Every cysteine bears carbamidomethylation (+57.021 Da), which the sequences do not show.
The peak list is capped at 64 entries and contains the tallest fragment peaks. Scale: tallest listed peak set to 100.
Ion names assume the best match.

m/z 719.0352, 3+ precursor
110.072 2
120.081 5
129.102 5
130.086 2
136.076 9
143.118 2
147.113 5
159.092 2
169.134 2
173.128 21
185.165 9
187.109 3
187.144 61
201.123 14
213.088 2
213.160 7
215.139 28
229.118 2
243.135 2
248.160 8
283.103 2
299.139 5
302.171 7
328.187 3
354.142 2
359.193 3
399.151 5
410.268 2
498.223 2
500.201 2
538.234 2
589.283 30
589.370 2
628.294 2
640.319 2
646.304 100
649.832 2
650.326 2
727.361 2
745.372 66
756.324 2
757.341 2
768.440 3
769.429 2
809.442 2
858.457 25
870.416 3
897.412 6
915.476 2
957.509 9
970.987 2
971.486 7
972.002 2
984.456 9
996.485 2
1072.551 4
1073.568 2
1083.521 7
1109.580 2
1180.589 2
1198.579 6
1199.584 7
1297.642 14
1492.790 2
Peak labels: {"imm H": 110.072, "imm F": 120.081, "y(1)-H2O": 129.102, "y(1)-NH3": 130.086, "y(1)": 147.113, "internal LS-CO": 173.128, "internal VI-CO": 185.165, "a(2)": 187.144, "internal LS": 201.123, "internal PD": 213.088, "internal VI": 213.160, "b(2)": 215.139, "internal LD": 229.118, "y(2)": 248.160, "b(3)": 302.171, "internal LDV": 328.187, "internal SEH": 354.142, "y(3)-H2O": 359.193, "internal GPDE": 399.151, "y(5)": 589.283, "y(6)-H2O": 628.294, "b(12)-H2O^2": 640.319, "y(6)": 646.304, "y(7)-H2O": 727.361, "y(7)": 745.372, "y(8)": 858.457, "y(18)^2": 970.987, "y(10)": 1072.551, "b(11)": 1198.579, "b(11)+i": 1199.584, "b(12)": 1297.642}
Match: TLSPSEHFALDVIVGPDETK 99%
Modified residues: none; Elemental formula: C96H151N23O33; Calculated mass: 2154.0845 Da; Intensity explained: 81%; Backbone bonds with an ion: 10 of 19; Protein match: Protocadherin-12 (PCDH12, Q9NPG4); Position in protein: 173-192; Species: Homo sapiens; Residues whose order the peaks leave open: T1-L2, P4-L10, P16-E18

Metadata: Species: Homo sapiens. Dissociation method: HCD.